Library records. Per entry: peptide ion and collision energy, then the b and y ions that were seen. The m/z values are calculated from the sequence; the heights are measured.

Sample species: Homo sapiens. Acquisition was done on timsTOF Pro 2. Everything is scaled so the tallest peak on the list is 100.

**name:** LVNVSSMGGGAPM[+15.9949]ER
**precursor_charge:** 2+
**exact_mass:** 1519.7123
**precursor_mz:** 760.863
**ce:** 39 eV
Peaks
327.203 <56> b3
426.271 <56> b4
548.250 <100> y4
600.335 <40> b6
619.287 <40> y5
676.308 <21> y6
733.330 <32> y7
790.351 <62> y8
845.419 <49> b9
921.392 <61> y9
973.477 <37> b11
1008.424 <71> y10
1095.456 <37> y11
1194.524 <47> y12
1308.567 <56> y13

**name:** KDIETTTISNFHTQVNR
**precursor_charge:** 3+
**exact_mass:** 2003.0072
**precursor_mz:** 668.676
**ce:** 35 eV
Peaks
244.129 <83> b2
357.213 <32> b3
388.230 <32> y3
486.256 <16> b4
508.257 <71> y8²⁺
516.289 <18> y4
551.773 <48> y9²⁺
552.283 <71> b10²⁺
587.304 <40> b5
608.315 <100> y10²⁺
617.337 <77> y5
658.839 <36> y11²⁺
688.351 <37> b6
694.346 <52> b12²⁺
709.363 <25> y12²⁺
744.870 <36> b13²⁺
754.395 <64> y6
789.399 <31> b7
824.408 <37> y14²⁺
880.950 <39> y15²⁺
901.464 <47> y7
938.463 <38> y16²⁺
989.515 <13> b9
1015.507 <42> y8
1102.539 <5> y9
1103.558 <15> b10
1215.623 <20> y10
1250.626 <12> b11
1316.671 <13> y11
1488.733 <44> b13

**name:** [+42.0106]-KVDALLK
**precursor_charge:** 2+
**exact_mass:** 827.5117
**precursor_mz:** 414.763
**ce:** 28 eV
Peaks
260.197 <81> y2
373.281 <63> y3
444.318 <100> y4
456.245 <28> b4
559.345 <84> y5
658.413 <96> y6

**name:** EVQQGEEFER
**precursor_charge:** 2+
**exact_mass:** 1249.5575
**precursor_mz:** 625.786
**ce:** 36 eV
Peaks
229.118 <54> b2
451.230 <54> y3
485.235 <36> b4
542.257 <29> b5
580.273 <100> y4
709.315 <32> y5
766.337 <85> y6
894.395 <88> y7
1022.454 <34> y8

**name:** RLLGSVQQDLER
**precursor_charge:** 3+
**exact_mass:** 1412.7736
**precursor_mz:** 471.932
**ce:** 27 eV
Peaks
270.192 <32> b2
383.277 <46> b3
394.698 <61> y6²⁺
417.246 <37> y3
440.298 <38> b4
441.761 <40> b8²⁺
499.275 <62> b9²⁺
527.330 <67> b5
532.273 <31> y4
626.398 <100> b6
660.331 <75> y5
754.457 <42> b7
788.390 <81> y6
1031.512 <14> y9